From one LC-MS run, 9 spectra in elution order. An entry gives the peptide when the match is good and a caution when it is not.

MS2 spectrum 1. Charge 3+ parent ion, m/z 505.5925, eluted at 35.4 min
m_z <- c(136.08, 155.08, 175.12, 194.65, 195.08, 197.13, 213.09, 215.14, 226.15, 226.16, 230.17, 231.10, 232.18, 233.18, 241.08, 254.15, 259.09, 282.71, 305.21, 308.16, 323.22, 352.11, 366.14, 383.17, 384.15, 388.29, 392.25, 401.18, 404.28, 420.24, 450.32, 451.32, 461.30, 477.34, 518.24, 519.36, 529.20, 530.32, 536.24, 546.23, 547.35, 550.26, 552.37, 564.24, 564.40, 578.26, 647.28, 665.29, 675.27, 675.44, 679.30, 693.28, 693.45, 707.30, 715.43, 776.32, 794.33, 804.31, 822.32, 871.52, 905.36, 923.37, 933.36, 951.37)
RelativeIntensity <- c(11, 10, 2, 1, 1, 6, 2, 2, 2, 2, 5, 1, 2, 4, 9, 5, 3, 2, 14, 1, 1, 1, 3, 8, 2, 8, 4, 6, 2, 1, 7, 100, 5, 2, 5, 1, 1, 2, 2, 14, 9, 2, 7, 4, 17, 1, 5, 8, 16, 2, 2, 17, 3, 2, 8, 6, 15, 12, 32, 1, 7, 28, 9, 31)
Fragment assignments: 451.32 = y1 +K[+304.2071], 226.16 = y1++, 564.40 = y2 +I, 282.71 = y2++, 693.45 = y3 +E, 401.18 = b3 +EDR, 564.24 = b4 +Y, 693.28 = b5 +E, 822.32 = b6 +E, 951.37 = b7 +E, 675.44 = y3-H2O, 383.17 = b3-H2O, 384.15 = b3-NH3, 546.23 = b4-H2O, 675.27 = b5-H2O, 804.31 = b6-H2O, 933.36 = b7-H2O, 536.24 = a4, 665.29 = a5, 794.33 = a6, 923.37 = a7, 231.10 = EE-CO internal, 241.08 = EE-H2O internal, 259.09 = EE internal, 578.26 = RYEE internal, 136.08 = Y immonium, 305.21 = cleaved tag
Peptide: EDRYEEEIK[+304.2071] [99%]
PTMs: a TMTpro tag on K9; Calculated mass: 1513.7585 Da; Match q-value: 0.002

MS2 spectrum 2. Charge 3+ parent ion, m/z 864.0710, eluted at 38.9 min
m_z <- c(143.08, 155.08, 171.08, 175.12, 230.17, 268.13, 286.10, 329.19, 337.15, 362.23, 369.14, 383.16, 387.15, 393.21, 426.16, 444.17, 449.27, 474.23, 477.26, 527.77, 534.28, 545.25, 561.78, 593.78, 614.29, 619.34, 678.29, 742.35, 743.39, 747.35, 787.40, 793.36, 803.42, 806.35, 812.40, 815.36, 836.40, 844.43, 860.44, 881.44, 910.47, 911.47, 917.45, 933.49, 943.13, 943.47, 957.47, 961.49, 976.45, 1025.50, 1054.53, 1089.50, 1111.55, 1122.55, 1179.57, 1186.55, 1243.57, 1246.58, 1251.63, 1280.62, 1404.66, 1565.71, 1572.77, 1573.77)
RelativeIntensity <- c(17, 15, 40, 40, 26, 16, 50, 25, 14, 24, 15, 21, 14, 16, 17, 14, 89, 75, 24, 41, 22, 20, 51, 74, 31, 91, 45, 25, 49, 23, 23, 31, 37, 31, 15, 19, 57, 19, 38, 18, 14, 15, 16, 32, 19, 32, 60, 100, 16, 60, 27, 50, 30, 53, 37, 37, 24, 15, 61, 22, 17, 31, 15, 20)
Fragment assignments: 175.12 = y1 +R, 474.23 = y4 +P[+15.9949]GE, 678.29 = y6 +GM[+15.9949], 806.35 = y7 +Q, 976.45 = y9 +GL, 1089.50 = y10 +P[+15.9949], 545.25 = y10++, 1186.55 = y11 +P, 593.78 = y11++, 1243.57 = y12 +G, 815.36 = y16++, 362.23 = b1 +[+304.2071]-G, 449.27 = b2 +S, 619.34 = b4 +P[+15.9949]G, 803.42 = b6 +PS, 860.44 = b7 +G, 961.49 = b8 +T, 1246.58 = b11 +P[+15.9949]GD, 1404.66 = b13 +TG, 614.29 = y6-CH4SO, 742.35 = y7-CH4SO, 1025.50 = y10-CH4SO, 1122.55 = y11-CH4SO, 561.78 = y11-CH4SO++, 1179.57 = y12-CH4SO, 1280.62 = y13-CH4SO, 1565.71 = y16-CH4SO, 943.47 = b8-H2O, 933.49 = a8, 143.08 = P[+15.9949]G-CO internal, 155.08 = GP internal, 171.08 = P[+15.9949]G internal, 268.13 = P[+15.9949]GP internal, 286.10 = P[+15.9949]GD internal, 387.15 = TP[+15.9949]GD internal, 444.17 = P[+15.9949]GDTG internal
Peptide: [+304.2071]-GSP[+15.9949]GPSGTP[+15.9949]GDTGPP[+15.9949]GLQGM[+15.9949]P[+15.9949]GER [75%]; none of these [25%]

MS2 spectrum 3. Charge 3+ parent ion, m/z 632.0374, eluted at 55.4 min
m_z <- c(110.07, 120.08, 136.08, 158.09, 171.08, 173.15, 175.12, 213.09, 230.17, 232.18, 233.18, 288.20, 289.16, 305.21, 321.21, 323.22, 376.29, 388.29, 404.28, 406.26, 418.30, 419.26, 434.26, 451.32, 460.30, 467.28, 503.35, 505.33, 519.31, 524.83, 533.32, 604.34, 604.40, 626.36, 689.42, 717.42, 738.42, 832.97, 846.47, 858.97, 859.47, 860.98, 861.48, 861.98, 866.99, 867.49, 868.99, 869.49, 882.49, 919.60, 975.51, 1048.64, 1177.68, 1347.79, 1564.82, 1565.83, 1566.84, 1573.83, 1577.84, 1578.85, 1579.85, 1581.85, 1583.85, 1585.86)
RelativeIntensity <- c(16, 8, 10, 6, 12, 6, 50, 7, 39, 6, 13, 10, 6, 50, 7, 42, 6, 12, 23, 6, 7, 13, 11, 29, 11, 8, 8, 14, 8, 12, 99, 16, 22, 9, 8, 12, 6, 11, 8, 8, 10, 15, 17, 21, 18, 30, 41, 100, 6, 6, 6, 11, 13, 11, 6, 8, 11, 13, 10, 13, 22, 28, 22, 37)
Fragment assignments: -
Peptide: not identified

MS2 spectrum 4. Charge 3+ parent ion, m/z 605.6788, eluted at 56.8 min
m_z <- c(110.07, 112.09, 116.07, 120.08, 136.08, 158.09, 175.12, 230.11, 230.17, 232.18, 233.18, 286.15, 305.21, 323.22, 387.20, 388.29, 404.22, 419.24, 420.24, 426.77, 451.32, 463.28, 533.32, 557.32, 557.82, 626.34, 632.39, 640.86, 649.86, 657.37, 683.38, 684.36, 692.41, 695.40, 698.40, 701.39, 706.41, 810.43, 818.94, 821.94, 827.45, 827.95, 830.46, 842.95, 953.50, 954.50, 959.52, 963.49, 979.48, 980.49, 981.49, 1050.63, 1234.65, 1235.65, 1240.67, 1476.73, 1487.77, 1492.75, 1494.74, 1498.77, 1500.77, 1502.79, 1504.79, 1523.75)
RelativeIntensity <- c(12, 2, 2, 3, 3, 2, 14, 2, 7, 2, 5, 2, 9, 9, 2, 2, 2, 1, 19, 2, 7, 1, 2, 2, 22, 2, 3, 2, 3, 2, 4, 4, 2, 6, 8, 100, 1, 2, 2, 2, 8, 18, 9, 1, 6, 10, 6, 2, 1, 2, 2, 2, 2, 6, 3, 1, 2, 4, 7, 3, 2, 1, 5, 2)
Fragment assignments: 175.12 = y1 +R, 404.22 = y3 +TQ, 701.39 = y6 +PSL, 963.49 = y8 +FD, 698.40 = y9++ +K[+304.2071], 420.24 = b1 +[+304.2071]-N[+0.9840], 426.77 = b2++ +K[+304.2071], 557.82 = b4++ +FD, 649.86 = b6++ +PS, 706.41 = b7++ +L, 158.09 = y1-NH3, 286.15 = y2-NH3, 387.20 = y3-NH3, 683.38 = y6-H2O, 684.36 = y6-NH3, 640.86 = b6-H2O++, 230.11 = TQ internal, 695.40 = K[+304.2071]FD internal, 112.09 = R-NH3 immonium, 120.08 = F immonium, 305.21 = cleaved tag
Peptide: [+304.2071]-N[+0.9840]K[+304.2071]FDPSLTQR [99%]
PTMs: a TMTpro tag on the N-terminus, deamidation on N1 and a TMTpro tag on K2; Calculated mass: 1814.0183 Da; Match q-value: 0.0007

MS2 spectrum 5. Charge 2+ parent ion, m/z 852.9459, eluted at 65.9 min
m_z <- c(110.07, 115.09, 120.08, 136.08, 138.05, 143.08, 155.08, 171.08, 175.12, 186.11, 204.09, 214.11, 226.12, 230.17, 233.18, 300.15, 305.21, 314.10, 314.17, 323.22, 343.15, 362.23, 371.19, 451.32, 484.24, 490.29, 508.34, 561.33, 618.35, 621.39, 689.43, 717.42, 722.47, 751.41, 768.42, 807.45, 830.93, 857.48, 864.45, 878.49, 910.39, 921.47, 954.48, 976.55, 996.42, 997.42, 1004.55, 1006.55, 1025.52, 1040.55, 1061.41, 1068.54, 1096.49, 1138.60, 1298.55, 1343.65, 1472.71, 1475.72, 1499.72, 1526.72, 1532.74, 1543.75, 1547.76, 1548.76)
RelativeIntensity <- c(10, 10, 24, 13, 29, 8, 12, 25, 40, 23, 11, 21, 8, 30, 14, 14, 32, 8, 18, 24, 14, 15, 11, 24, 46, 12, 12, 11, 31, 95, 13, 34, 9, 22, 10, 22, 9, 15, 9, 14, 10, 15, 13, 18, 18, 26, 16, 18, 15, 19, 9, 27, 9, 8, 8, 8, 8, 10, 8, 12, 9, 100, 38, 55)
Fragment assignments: 175.12 = y1 +R, 751.41 = y6, 1343.65 = y12, 362.23 = b1 +[+304.2071]-G, 768.42 = b5, 954.48 = b7 +GE, 1025.52 = b8 +A, 1138.60 = b9 +L, 120.08 = F immonium, 136.08 = Y immonium, 305.21 = cleaved tag
Peptide: [+304.2071]-GGTFTGEALQYTR [80%]; none of these [20%]

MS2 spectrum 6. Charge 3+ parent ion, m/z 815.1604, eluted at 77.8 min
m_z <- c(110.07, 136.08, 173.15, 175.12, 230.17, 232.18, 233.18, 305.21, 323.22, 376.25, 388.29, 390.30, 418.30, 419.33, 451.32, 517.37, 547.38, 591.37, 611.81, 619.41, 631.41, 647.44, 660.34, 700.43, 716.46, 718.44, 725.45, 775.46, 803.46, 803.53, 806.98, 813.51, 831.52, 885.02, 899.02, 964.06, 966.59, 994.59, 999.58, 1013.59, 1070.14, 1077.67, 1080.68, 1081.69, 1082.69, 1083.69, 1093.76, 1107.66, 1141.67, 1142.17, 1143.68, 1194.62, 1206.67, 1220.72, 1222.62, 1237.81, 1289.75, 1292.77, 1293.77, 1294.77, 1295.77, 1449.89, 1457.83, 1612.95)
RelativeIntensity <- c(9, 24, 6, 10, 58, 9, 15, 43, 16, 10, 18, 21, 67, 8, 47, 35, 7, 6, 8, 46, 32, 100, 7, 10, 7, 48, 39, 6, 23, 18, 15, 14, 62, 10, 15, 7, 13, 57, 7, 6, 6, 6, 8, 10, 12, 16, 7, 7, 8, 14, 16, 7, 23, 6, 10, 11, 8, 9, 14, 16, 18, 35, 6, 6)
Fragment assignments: -
Peptide: no reliable match

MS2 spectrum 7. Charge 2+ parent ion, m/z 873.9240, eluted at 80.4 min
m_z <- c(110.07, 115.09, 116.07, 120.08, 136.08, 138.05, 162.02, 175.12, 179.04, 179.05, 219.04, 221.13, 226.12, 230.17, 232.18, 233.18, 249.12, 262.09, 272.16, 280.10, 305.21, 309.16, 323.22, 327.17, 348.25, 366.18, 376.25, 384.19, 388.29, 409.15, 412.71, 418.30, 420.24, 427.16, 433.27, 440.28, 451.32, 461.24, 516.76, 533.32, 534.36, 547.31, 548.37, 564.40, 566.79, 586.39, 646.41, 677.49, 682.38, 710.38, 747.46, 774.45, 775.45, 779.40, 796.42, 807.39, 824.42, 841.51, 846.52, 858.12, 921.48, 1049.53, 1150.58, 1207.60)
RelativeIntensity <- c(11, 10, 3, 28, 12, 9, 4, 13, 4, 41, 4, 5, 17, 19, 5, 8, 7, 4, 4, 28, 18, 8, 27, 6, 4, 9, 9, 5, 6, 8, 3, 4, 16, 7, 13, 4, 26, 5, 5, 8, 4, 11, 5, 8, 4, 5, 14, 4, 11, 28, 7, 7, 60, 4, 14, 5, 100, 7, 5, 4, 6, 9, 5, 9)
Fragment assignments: 179.05 = y1 +C[+57.0215], 280.10 = y2 +T, 427.16 = y3 +F, 433.27 = b1 +[+304.2071]-Q, 547.31 = b2 +N, 710.38 = b3 +Y, 824.42 = b4 +N, 921.48 = b5 +P, 1049.53 = b6 +Q, 1150.58 = b7 +T, 1207.60 = b8 +G, 262.09 = y2-H2O, 409.15 = y3-H2O, 807.39 = b4-NH3, 682.38 = a3, 796.42 = a4, 221.13 = FT-CO internal, 226.12 = PQ internal, 249.12 = FT internal, 272.16 = TGI internal, 309.16 = PQT-H2O internal, 327.17 = PQT internal, 384.19 = PQTG internal, 120.08 = F immonium, 136.08 = Y immonium, 305.21 = cleaved tag
Peptide: [+304.2071]-QNYNPQTGIFTC[+57.0215] [99%]
PTMs: a TMTpro tag on the N-terminus and carbamidomethylation on C12; Calculated mass: 1745.8368 Da; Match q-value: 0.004

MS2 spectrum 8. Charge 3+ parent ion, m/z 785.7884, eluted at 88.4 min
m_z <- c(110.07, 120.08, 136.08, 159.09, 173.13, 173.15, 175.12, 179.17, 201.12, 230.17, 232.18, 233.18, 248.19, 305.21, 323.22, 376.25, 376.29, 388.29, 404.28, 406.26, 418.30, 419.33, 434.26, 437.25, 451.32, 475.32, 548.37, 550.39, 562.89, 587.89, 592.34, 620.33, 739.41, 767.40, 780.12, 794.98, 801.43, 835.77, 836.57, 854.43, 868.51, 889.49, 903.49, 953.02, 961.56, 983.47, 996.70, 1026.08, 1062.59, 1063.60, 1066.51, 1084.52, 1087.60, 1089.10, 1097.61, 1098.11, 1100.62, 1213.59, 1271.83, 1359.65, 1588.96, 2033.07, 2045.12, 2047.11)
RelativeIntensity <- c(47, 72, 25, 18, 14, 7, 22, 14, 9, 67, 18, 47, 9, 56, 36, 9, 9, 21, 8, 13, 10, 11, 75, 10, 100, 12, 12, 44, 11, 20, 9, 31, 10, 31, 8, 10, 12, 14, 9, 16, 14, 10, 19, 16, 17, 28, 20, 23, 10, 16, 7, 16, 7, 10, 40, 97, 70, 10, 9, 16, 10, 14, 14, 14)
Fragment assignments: -
Peptide: no peptide assigned

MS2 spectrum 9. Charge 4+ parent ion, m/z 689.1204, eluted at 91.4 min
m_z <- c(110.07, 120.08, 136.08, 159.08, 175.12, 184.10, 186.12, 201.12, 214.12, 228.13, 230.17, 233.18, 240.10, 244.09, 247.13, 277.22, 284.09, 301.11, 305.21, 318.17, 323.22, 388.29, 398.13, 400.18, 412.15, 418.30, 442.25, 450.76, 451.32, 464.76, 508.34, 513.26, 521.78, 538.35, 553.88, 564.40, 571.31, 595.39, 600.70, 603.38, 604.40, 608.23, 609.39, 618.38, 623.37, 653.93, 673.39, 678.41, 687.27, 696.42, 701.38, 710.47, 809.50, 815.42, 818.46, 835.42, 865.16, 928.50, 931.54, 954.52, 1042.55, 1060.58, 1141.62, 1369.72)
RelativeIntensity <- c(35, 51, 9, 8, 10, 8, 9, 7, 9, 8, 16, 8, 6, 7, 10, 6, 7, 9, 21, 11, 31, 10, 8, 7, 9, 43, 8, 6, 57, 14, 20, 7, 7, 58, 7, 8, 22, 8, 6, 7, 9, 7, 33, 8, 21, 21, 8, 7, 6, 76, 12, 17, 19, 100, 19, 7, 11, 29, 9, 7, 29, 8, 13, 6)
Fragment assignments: 451.32 = y1 +K[+304.2071], 538.35 = y2 +S, 609.39 = y3 +A, 696.42 = y4 +S, 809.50 = y5 +I, 418.30 = b1 +[+304.2071]-L, 701.38 = b4 +GED[-18.0106], 815.42 = b5 +N, 928.50 = b6 +I, 1042.55 = b7 +N, 1141.62 = b8 +V, 1369.72 = b10 +VE, 678.41 = y4-H2O, 159.08 = SA internal, 186.12 = NV-CO internal, 201.12 = IS internal, 214.12 = NV internal, 228.13 = NI internal, 244.09 = NE internal, 284.09 = GED[-18.0106] internal, 301.11 = EGN internal, 398.13 = GED[-18.0106]N internal, 400.18 = VEGN internal, 120.08 = F immonium, 305.21 = cleaved tag
Peptide: [+304.2071]-LGED[-18.0106]NINVVEGNEQFISASK[+304.2071] [45%]; [+304.2071]-LGE[-18.0106]DNINVVEGNEQFISASK[+304.2071] [40%]
Too few site-determining ions to place the modification firmly.

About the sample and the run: Species: Homo sapiens. Protease: trypsin. The instrument in this experiment was Orbitrap Exploris 480; ions were fragmented by HCD.